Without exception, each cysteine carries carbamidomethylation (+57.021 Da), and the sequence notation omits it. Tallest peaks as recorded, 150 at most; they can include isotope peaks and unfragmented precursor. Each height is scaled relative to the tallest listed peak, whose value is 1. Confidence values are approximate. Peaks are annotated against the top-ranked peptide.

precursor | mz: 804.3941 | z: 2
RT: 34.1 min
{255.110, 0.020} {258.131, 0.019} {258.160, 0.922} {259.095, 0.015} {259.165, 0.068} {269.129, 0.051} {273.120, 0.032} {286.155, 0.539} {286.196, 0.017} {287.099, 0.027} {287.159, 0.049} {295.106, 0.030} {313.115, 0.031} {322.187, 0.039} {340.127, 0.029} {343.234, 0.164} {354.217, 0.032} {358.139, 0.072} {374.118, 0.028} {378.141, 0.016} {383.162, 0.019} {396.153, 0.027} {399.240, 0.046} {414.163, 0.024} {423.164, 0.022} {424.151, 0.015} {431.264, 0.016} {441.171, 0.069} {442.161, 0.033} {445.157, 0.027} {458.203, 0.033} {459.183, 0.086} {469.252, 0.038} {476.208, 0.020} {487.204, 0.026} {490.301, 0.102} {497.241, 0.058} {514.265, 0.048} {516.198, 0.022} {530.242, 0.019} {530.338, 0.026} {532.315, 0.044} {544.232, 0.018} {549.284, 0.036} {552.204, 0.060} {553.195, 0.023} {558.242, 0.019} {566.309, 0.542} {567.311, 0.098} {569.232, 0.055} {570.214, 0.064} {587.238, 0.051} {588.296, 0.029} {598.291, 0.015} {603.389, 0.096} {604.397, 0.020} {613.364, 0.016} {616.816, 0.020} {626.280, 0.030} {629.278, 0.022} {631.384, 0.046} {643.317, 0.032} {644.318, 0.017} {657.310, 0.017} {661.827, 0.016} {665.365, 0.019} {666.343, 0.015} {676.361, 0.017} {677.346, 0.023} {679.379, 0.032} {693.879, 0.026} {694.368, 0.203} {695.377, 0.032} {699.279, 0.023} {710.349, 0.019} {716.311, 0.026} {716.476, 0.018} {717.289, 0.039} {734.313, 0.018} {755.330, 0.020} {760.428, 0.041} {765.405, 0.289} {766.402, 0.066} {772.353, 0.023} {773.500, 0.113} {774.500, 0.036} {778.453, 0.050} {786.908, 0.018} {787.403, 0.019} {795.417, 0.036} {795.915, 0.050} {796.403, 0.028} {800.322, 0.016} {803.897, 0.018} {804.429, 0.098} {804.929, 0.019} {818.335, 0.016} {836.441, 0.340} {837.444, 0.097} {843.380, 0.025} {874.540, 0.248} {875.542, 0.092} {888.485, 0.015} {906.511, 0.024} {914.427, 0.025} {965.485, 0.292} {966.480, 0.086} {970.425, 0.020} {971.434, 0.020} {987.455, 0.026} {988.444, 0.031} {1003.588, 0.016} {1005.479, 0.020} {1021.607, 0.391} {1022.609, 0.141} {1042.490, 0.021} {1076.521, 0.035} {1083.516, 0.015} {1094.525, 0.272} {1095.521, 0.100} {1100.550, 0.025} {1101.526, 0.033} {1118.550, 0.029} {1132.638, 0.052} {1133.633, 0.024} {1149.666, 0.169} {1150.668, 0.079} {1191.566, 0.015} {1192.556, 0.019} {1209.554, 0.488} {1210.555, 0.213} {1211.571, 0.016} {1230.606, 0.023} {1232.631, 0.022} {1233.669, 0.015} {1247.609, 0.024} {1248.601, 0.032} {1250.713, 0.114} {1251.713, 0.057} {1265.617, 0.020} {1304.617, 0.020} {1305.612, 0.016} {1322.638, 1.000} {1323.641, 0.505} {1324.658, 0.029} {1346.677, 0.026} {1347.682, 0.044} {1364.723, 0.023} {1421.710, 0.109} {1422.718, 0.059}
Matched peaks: y2+ 322.187, y3+ 469.252, y4+ 566.309, y5+ 694.368, y6+ 765.405, y7+ 836.441, y8+ 965.485, y9+ 1094.525, y10+ 1209.554, y11+ 1322.638, y11++ 661.827, y12+ 1421.710, b2+ 286.155, b3+ 399.240, b4+ 514.265, b6+ 772.353, b8+ 914.427, b9+ 1042.490, y4-NH3+ 549.284, y5-NH3+ 677.346, y9-H2O+ 1076.521, y11-H2O+ 1304.617, a2+ 258.160, internal EE 259.095, internal DEE 374.118, internal DEEA 445.157, internal LDEE 487.204, a2+ isotope 259.165, b2+ isotope 287.159, y4+ isotope 567.311, y5+ isotope 695.377, y6+ isotope 766.402, y7+ isotope 837.444, y8+ isotope 966.480, y9+ isotope 1095.521, y10+ isotope 1210.555, y11-H2O+ isotope 1305.612, y11+ isotope 1323.641, y12+ isotope 1422.718
Putative IDs:
1. WVLDEEAAQPFFR, 99%
Chemical formula: C76H106N18O21
Theoretical neutral mass: 1606.7780 Da
Explained intensity: 60%
Bond coverage: 11 of 12
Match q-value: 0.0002
Protein match: Oxidoreductase, aldo/keto reductase family (MXAN_4003, Q1D590)
Protein positions: 31-43
Specificity: one end was not made by the enzyme

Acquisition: This sample is of Myxococcus xanthus DK 1622 origin. Experimental condition: strain: DK1622 background; material: cells. Cleavage enzyme: trypsin. Precursors were fragmented using HCD; instrument: Orbitrap Exploris 480.